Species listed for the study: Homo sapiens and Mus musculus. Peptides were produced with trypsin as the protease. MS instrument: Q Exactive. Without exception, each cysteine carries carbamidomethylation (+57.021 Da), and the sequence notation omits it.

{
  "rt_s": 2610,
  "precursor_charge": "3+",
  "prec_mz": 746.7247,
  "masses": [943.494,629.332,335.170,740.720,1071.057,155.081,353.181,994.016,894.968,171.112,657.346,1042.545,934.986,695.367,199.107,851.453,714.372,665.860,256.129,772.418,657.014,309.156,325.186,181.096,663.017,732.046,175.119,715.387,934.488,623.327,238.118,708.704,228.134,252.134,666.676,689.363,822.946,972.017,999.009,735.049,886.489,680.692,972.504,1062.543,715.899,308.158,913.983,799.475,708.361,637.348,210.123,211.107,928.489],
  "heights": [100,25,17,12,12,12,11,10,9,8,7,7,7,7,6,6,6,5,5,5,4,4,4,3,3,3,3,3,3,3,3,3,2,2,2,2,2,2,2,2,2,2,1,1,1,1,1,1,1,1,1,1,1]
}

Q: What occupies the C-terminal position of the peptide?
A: Arginine, R.

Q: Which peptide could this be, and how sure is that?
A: PGPTPSGTNVGSSGRSPSKAVAAR - 0.99

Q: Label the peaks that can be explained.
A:
* 155.081 = b2
* 171.112 = int. AV
* 175.119 = y1
* 181.096 = int. PT-H2O
* 199.107 = int. PT
* 238.118 = int. GPT-H2O
* 252.134 = b3
* 256.129 = int. GPT
* 325.186 = a4
* 335.170 = b4-H2O
* 353.181 = b4
* 637.348 = y13++
* 657.346 = y14-NH3++
* 663.017 = y21+++
* 665.860 = y14++
* 695.367 = y22+++
* 714.372 = y23+++
* 740.720 = prec-H2O+++
* 772.418 = y16++
* 799.475 = y8
* 822.946 = y17++
* 851.453 = y18++
* 894.968 = y19++
* 934.488 = y20-H2O++
* 934.986 = y20-NH3++
* 943.494 = y20++
* 994.016 = y21++
* 1042.545 = y22++
* 1062.543 = y23-NH3++
* 1071.057 = y23++